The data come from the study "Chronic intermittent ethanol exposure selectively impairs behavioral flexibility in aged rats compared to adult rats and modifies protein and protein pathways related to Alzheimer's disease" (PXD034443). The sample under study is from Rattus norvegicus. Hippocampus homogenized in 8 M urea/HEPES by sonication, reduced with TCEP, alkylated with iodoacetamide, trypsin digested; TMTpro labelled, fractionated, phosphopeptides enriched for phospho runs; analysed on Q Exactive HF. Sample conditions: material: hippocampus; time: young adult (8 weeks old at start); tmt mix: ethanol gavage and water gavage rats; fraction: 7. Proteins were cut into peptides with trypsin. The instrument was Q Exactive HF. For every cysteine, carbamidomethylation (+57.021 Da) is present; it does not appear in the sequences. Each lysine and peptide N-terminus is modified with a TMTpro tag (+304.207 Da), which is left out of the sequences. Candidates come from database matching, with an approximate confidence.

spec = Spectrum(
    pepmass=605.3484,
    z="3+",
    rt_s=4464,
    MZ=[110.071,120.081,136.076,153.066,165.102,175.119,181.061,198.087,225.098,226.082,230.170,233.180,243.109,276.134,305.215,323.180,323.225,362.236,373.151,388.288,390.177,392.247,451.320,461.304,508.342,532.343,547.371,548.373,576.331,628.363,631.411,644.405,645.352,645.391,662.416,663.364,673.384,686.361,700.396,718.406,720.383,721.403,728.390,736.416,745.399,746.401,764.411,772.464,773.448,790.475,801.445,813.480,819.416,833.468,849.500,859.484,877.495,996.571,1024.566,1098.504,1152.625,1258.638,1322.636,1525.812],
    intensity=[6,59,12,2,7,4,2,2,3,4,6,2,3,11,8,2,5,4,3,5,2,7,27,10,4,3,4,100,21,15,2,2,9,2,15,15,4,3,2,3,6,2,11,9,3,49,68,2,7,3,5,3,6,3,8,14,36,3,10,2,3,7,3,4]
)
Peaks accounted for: 451.320 = y1 | 548.373 = y2 | 662.416 = y3 | 790.475 = y4 | 362.236 = b1 | 461.304 = b2 | 576.331 = b3 | 663.364 = b4 | 764.411 = b5 | 877.495 = b6 | 1024.566 = b7 | 1152.625 = b8 | 644.405 = y3-H2O | 645.391 = y3-NH3 | 772.464 = y4-H2O | 773.448 = y4-NH3 | 645.352 = b4-H2O | 746.401 = b5-H2O | 859.484 = b6-H2O | 736.416 = a5 | 849.500 = a6 | 996.571 = a7 | 243.109 = int. QN | 276.134 = int. FQ | 390.177 = int. FQN | 120.081 = Imm-F | 305.215 = cleaved tag
Peptide call: GVDSTIFQNPK (firm, 99%)
PTMs: only the fixed ones | Formula: C69[13C]14H134N16[15N]4O24 | Monoisotopic mass: 1813.0231 Da | Error: +0.2 ppm | Explained intensity: 75% | Cleavages seen: 10 of 10 | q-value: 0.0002 | From protein: Activating signal cointegrator 1 complex subunit 1 (Ascc1, G3V619) | Position in protein: 252-262 | Taxon: Rattus norvegicus | Residues the ladder does not order: none